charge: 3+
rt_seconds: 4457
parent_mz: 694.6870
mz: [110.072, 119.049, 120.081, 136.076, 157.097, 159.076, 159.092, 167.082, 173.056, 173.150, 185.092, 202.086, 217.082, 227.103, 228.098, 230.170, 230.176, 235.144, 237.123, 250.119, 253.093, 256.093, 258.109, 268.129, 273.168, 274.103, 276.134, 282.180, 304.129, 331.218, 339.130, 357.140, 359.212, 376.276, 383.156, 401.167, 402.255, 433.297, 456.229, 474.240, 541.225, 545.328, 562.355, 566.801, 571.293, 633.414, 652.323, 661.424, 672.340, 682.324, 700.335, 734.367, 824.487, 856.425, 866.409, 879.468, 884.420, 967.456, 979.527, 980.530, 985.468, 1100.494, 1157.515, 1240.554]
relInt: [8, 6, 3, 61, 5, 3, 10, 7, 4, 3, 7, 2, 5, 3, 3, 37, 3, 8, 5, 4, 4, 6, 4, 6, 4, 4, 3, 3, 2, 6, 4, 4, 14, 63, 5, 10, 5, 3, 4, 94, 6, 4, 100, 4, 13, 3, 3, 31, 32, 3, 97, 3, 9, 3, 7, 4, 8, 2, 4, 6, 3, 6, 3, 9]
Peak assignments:
mz,ion
136.076,immonium Y
157.097,internal PS-CO
159.076,internal GT
159.092,immonium W
167.082,internal PS-H2O
173.056,internal DG
185.092,internal PS
217.082,internal TD
227.103,internal PE
230.170,tag ion
256.093,internal TDG-H2O
273.168,y2-NH3++
274.103,internal TDG
331.218,y3++
359.212,b1
376.276,y1
401.167,internal PSTD
456.229,b2-H2O
474.240,b2
545.328,y2-NH3
562.355,y2
571.293,b3
661.424,y3
672.340,a4
682.324,b4-H2O
700.335,b4
824.487,y4
856.425,a6
866.409,b6-H2O
884.420,b6
967.456,b7-H2O
985.468,b7
1100.494,b8
1157.515,b9
1240.554,b10-H2O
Putative peptide: [TMT6plex]-EDPEPSTDGTYVWK[TMT6plex]
Confidence: confident
Other contenders: none in contention
Modified residues: a TMT 6/10/11-plex tag on the N-terminus and a TMT 6/10/11-plex tag on K14; Formula: C88[13C]8H142N18[15N]2O31; Monoisotopic mass: 2081.0359 Da; Explained intensity: 85%; Bonds covered: 12 of 13; Order not shown by the fragments: P5-S6

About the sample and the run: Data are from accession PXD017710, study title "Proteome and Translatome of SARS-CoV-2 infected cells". Biological source: Homo sapiens. Methanol/chloroform precipitation, urea lysis, LysC/trypsin digestion, C18 SepPak desalting, TMT labelling, pooling, high-pH reversed-phase fractionation (8 fractions); Q Exactive HF. Sample details: run type: fraction series; material: cells; fraction: 2. Cleaved with trypsin. Instrument and fragmentation method: Q Exactive HF, HCD.